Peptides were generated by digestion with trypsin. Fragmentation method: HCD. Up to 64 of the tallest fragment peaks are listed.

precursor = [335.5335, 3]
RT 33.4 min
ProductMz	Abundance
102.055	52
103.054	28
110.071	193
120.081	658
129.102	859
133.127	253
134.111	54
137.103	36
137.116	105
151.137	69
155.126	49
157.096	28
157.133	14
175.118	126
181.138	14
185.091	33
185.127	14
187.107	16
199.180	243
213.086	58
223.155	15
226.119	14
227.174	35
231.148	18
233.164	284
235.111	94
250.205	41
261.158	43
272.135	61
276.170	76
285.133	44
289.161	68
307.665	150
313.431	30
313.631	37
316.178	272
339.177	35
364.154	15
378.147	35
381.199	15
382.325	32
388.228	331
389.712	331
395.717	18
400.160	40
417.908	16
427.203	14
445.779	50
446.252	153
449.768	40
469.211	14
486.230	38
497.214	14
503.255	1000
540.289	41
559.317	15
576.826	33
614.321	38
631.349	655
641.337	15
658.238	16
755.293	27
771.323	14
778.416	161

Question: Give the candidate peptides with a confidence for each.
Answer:
  ILFKDVNR, very high

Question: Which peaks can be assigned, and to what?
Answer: 503.255 [y_4]; 120.081 [imm(F)]; 631.349 [y_5]; 388.228 [y_3]; 389.712 [y_6^2]; 233.164 [int. LF-CO]; 316.178 [y_5^2]; 199.180 [a_2]; 778.416 [y_6]; 446.252 [y_7^2]; 307.665 [y_5-NH3^2]; 175.118 [y_1]; 276.170 [int. FK]; 289.161 [y_2]; 272.135 [y_2-NH3]; 261.158 [int. LF]; 486.230 [y_4-NH3]; 614.321 [y_5-NH3]; 227.174 [b_2]; 381.199 [y_6-NH3^2]

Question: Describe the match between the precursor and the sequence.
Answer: Theory gives m/z 335.5344; the error is then -2.8 ppm.